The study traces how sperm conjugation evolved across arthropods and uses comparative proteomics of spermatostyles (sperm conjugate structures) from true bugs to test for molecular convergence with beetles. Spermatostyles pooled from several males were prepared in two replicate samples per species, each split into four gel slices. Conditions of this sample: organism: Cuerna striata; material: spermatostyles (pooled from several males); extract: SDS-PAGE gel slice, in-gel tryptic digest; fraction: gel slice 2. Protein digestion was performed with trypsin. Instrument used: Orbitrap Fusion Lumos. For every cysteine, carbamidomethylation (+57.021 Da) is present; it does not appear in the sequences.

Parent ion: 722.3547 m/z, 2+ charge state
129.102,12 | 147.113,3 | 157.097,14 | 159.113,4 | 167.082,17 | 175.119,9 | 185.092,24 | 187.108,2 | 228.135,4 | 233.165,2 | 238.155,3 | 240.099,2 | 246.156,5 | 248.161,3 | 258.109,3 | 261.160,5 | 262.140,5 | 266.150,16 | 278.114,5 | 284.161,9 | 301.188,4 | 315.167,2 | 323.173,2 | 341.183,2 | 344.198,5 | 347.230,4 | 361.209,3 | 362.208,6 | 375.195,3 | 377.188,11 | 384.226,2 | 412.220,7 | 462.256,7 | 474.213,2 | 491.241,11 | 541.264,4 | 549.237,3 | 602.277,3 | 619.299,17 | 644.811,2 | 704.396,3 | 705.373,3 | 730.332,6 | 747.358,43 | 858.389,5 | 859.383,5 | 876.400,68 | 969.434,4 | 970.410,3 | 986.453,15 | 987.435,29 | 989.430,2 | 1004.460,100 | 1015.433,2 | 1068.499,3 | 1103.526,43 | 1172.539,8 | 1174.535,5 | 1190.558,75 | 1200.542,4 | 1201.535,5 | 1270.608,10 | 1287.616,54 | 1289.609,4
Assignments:
129.102: a2
157.097: b2
159.113: internal SV-CO
167.082: internal PS-H2O
175.119: y1
185.092: internal PS
187.108: internal SV
228.135: internal VQ
240.099: internal QE-H2O
246.156: y2
258.109: internal QE
266.150: internal VPS-H2O
284.161: internal VPS
315.167: internal SVQ
323.173: b4-H2O
341.183: b4
412.220: internal PSVQ
474.213: y4-NH3
491.241: y4
541.264: internal PSVQE
602.277: y5-NH3
619.299: y5
730.332: y6-NH3
747.358: y6
858.389: y7-H2O
876.400: y7
986.453: y8-H2O
987.435: y8-NH3
1004.460: y8
1103.526: y9
1172.539: y10-H2O
1190.558: y10
1287.616: y11
Candidate: GVPSVQEQQNMAR (firm, 99%)
Modified residues: none; Molecular formula: C58H98N20O21S; Calculated mass: 1442.6936 Da; Matched intensity: 83%; Precursor neutral mass: 1442.695 Da; Residues the ladder does not order: G1-V2, N10-M11